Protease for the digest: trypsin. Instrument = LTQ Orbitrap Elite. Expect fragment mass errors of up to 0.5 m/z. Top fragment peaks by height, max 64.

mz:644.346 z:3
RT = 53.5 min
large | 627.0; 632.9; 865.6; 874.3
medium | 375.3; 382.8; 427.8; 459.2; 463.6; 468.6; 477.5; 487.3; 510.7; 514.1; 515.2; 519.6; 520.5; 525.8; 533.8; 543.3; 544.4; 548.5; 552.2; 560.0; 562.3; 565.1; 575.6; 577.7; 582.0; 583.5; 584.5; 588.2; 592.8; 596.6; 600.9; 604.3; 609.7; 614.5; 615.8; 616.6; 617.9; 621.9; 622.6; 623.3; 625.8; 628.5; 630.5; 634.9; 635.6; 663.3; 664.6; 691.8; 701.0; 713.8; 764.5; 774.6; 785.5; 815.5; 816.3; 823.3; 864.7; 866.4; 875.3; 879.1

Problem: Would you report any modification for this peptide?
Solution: Yes, this peptide carries carbamidomethylation on C15.

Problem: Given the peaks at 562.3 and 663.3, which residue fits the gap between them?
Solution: The gap equals 101.0 and corresponds to threonine (T), which has a residue mass of 101.0.

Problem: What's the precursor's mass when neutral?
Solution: Applying (m/z − 1.00728) × 3 yields 1930.016 Da.

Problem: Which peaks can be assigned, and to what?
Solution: 562.3 is y4 | 663.3 is y5 +T | 764.5 is y6 +T | 865.6 is y7 +T | 874.3 is y16^2 | 427.8 is b9^2 | 477.5 is b10^2 +V | 533.8 is b11^2 +L | 584.5 is b12^2 +T | 634.9 is b13^2 +T | 879.1 is b17^2 | 866.4 is y7 iso1

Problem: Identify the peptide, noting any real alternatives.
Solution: {"IAAGNGVRDVLTTTC(cam)NLR": "99%"}

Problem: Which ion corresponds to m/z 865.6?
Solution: Peak at m/z 865.6, assigned y7: the last 7 residues (TTTCNLR), charge 1+.

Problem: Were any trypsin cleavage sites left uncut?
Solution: 1 missed, following R8.

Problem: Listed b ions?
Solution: b9, b10, b11, b12, b13 and b17.